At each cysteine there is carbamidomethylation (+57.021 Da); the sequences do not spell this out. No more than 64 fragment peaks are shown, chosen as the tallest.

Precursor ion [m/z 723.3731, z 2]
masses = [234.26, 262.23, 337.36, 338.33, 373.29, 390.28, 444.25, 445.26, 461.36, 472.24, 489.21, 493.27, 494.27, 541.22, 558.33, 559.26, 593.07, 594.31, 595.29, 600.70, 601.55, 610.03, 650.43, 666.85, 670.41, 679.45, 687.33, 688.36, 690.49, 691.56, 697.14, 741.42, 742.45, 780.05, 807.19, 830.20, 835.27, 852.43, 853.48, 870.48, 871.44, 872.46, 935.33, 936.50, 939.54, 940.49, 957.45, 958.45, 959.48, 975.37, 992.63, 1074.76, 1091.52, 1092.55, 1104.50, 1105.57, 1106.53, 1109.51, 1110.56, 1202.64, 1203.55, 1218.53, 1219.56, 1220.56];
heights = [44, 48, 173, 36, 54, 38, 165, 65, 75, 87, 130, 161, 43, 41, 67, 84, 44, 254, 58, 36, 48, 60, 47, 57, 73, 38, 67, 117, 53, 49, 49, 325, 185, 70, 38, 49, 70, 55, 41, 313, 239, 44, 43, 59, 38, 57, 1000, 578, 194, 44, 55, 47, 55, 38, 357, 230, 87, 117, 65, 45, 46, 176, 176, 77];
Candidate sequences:
#1 AGVNFSEFTGVWK(+4.03)	99%
Modifications: a SILAC label on K13 | Chemical formula: C68H92[2H]4N16O19 | Mass error: +1.9 ppm | Cleavages seen: 8 of 12 | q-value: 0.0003 | Protein match: Programmed cell death protein 6 (PDCD6, O75340) | Protein positions: 78-90 | Precursor neutral mass: 1444.732 Da | Order taken from the database: A1-V3, G10-V11, W12-K13
Fragment matches: 957.45: y(8), 958.45: y(8) 13C, 1104.50: y(9), 741.42: y(6), 870.48: y(7), 594.31: y(5), 1105.57: y(9) 13C, 742.45: y(6) 13C, 1218.53: y(10), 337.36: y(2), 493.27: y(4), 489.21: b(5), 1109.51: b(11), 472.24: b(5)-NH3, 559.26: b(6)-NH3, 835.27: b(8)-NH3, 558.33: b(6)-H2O, 687.33: b(7)-H2O, 1110.56: b(11) 13C, 595.29: y(5) 13C, 940.49: y(8)-NH3, 1091.52: b(11)-H2O, 494.27: y(4) 13C, 935.33: b(9)-H2O, 939.54: y(8)-H2O

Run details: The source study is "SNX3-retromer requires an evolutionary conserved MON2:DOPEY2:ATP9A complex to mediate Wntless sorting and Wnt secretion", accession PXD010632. Taxon: Homo sapiens. The proteins were cleaved with trypsin. The mass spectrometer used was LTQ Orbitrap Velos, with CID as the fragmentation method. MS2 resolution: low (0.5 m/z tolerance).